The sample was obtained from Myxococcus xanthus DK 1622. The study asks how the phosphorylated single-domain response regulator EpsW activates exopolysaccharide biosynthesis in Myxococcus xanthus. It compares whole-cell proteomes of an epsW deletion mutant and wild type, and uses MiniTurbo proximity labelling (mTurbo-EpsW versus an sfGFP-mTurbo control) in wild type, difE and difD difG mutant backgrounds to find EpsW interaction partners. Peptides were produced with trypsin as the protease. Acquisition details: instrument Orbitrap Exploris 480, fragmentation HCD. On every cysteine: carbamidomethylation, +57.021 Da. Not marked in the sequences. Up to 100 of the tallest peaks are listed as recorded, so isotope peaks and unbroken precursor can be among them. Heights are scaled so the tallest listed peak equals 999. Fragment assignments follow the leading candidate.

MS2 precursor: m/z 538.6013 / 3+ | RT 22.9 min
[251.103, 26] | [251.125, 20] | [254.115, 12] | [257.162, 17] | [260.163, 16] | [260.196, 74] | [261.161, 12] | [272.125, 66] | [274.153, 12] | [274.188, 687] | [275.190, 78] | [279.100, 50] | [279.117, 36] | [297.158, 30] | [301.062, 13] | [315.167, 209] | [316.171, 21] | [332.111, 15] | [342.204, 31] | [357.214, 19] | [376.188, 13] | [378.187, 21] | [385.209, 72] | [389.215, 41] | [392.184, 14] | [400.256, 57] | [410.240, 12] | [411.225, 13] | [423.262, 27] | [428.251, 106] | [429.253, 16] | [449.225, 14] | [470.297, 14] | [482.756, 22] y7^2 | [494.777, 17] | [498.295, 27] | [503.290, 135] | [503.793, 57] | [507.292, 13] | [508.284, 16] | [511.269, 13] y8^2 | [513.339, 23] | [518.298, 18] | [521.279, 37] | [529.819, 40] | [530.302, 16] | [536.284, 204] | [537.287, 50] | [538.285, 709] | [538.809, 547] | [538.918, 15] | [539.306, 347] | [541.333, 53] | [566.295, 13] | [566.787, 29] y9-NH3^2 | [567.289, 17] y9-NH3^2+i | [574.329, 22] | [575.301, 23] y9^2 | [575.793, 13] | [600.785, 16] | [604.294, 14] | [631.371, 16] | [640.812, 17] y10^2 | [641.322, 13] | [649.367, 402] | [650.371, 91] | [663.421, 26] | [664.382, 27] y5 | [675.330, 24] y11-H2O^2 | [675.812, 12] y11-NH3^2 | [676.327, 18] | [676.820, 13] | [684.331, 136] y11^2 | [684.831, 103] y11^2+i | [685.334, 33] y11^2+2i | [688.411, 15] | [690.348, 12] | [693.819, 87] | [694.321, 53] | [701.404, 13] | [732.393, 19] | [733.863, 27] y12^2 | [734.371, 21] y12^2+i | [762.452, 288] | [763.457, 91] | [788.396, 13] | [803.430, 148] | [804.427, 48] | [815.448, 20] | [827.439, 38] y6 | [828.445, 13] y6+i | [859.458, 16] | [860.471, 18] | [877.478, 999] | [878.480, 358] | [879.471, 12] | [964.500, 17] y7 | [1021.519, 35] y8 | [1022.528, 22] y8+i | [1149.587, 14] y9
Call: FVSMQGHYNLVYR, probability 90%
Mods: none
Chemical formula: C74H108N20O19S
Cleavages seen: 8 of 12
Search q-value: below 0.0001
Residues the ladder does not order: N9-R13
Apparently also in the isolation window: AKDILFDVR/2 at m/z 538.81, with y2 at 274.188, b3 at 315.167, y3 at 389.215, b4 at 428.251, y4 at 536.284, b5 at 541.333, y5 at 649.367, y6 at 762.452, b7 at 803.430, y7 at 877.478